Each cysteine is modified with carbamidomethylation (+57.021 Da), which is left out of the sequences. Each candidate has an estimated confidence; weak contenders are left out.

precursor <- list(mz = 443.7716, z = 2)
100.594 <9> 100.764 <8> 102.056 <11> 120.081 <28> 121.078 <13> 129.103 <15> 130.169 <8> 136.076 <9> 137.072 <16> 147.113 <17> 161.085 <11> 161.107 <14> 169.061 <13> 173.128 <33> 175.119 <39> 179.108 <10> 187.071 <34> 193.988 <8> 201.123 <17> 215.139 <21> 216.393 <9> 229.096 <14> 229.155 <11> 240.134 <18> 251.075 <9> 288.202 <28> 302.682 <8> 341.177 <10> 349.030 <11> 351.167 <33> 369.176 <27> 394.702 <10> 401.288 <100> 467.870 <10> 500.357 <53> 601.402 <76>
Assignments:
m/z 102.06: a1
m/z 169.06: b2-H2O
m/z 173.13: internal VT-CO
m/z 175.12: y1
m/z 187.07: b2
m/z 201.12: internal VT
m/z 288.20: y2
m/z 369.18: b4-H2O
m/z 401.29: y3
m/z 500.36: y4
m/z 601.40: y5
Proposed peptide: EGVTVILR
Probability: 99%
Modifications: none
Elemental formula: C39H71N11O12
Precursor error: +0.3 ppm
Intensity explained: 57%
Cleavages seen: 6 of 7
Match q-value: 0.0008

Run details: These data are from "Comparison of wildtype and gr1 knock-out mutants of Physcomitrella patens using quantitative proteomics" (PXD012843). The sample was sourced from Physcomitrium patens. Recorded for this sample: material: protonema; treatment: low light; mixed genotypes: wild type background (plastid roGFP2 sensor line) and gr1 knockout. Protease: trypsin. For these measurements the instrument was Q Exactive and fragmentation was done by HCD.